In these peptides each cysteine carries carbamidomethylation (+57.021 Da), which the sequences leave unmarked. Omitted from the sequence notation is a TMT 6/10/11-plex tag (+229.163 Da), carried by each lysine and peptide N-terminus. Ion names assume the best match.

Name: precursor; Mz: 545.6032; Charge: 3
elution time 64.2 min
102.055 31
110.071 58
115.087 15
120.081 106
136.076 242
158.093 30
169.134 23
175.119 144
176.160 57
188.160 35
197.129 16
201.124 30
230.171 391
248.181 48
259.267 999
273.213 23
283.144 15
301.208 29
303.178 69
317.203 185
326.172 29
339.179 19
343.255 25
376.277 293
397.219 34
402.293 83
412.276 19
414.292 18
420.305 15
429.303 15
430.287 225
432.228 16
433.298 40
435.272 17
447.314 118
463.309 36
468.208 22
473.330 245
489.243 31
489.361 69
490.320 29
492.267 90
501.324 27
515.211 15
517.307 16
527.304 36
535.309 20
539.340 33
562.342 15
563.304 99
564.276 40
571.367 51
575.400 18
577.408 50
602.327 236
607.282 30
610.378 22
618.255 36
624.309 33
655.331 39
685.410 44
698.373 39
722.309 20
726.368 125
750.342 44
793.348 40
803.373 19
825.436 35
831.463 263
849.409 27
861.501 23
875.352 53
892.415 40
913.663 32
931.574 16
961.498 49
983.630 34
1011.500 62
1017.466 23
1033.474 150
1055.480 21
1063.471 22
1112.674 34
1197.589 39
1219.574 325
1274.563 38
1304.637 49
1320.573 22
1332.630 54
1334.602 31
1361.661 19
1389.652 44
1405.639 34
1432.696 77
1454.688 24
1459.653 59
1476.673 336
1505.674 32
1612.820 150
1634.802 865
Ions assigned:
Imm-E	102.055
Imm-F	120.081
Imm-Y	136.076
y1-NH3	158.093
y1	175.119
intact tag	230.171
a1	273.213
b1	301.208
y3	303.178
y5	489.243
a3	535.309
b3	563.304
y6	602.327
a4	698.373
y7-NH3	722.309
b4	726.368
y8-NH3	793.348
b5	825.436
y9-NH3	892.415
b7	1033.474
y10-NH3	1055.480
y11	1219.574
a10	1304.637
b10	1332.630
y12	1334.602
a11	1361.661
b11	1389.652
prec	1634.802
Candidate: ADFYVADIGEGAR, carrying a sodium ion in place of a proton (+21.982 Da) at an undetermined site (confidence 90%)
Protein match: Galactokinase (galK, P39574) | Position in protein: 373-385 | Neutral mass: 1633.788 Da

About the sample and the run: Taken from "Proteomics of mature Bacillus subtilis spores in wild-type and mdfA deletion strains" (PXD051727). Sample origin: Bacillus subtilis PY79. The protease here was trypsin. Source instrument: Orbitrap Fusion.